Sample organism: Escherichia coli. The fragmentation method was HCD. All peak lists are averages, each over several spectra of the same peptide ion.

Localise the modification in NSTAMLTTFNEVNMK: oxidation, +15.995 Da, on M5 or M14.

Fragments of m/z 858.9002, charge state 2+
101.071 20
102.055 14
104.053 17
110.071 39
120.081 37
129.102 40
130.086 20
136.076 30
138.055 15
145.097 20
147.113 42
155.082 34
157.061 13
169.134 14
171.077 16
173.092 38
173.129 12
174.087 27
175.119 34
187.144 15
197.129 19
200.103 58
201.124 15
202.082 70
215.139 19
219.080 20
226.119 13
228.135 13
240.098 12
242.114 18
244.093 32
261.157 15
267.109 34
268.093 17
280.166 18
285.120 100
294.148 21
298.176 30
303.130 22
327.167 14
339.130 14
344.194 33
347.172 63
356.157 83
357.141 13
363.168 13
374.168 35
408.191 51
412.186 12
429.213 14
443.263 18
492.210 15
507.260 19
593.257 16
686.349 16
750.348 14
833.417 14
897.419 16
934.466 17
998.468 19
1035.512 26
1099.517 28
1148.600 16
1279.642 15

With the modification on M14 there is a fit to y2 at 294.148, y3 at 408.191 and y9 at 1099.517; with it on M5 there is not. The site of modification is M14; the peptide is NSTAMLTTFNEVNM(+15.99)K.

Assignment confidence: almost certain
Peak annotations: 285.120 (b3-H2O) | 356.157 (b4-H2O) | 202.082 (b2) | 408.191 (y3) | 147.113 (y1) | 129.102 (y1-H2O) | 120.081 (F immonium) | 374.168 (b4) | 344.194 (y3-CH4SO) | 1099.517 (y9) | 174.087 (a2) | 1035.512 (y9-CH4SO) | 303.130 (b3) | 294.148 (y2) | 130.086 (y1-NH3) | 507.260 (y4) | 998.468 (y8) | 443.263 (y4-CH4SO) | 934.466 (y8-CH4SO) | 104.053 (M immonium) | 686.349 (y6-CH4SO) | 897.419 (y7) | 1148.600 (y10-CH4SO) | 492.210 (int(TFNE)) | 1279.642 (y11-CH4SO) | 833.417 (y7-CH4SO) | 750.348 (y6) | 102.055 (E immonium) | 363.168 (int(TFN)) | 357.141 (b4-NH3)